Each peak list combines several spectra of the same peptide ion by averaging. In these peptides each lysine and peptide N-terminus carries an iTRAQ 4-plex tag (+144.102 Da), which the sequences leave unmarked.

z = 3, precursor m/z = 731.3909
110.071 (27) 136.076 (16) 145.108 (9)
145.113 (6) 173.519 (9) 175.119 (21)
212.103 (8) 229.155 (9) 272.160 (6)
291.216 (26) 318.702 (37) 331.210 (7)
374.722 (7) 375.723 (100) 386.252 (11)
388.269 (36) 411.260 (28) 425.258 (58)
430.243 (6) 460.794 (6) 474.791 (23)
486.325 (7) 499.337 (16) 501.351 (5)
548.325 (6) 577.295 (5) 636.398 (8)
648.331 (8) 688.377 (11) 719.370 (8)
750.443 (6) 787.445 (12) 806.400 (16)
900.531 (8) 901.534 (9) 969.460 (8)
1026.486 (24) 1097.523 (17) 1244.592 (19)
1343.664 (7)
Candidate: IGAIHNVVFAGYSAASLSDR [99%]
Monoisotopic mass: 2191.1508 Da
Stretches of unproven order: I1-A3, S16-D19
What each peak is: 110.071 = H immonium, 136.076 = Y immonium, 145.108 = intact tag, 175.119 = y(1), 272.160 = internal ASL, 318.702 = b(5) 2+, 375.723 = b(6) 2+, 386.252 = b(3), 425.258 = b(7) 2+, 474.791 = b(8) 2+, 499.337 = b(4), 548.325 = b(9) 2+, 577.295 = y(5), 636.398 = b(5), 648.331 = y(6), 719.370 = y(7), 750.443 = b(6), 806.400 = y(8), 969.460 = y(9), 1026.486 = y(10), 1097.523 = y(11), 1244.592 = y(12), 1343.664 = y(13)

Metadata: The analysed material came from Plasmodium falciparum. Dissociation method: HCD.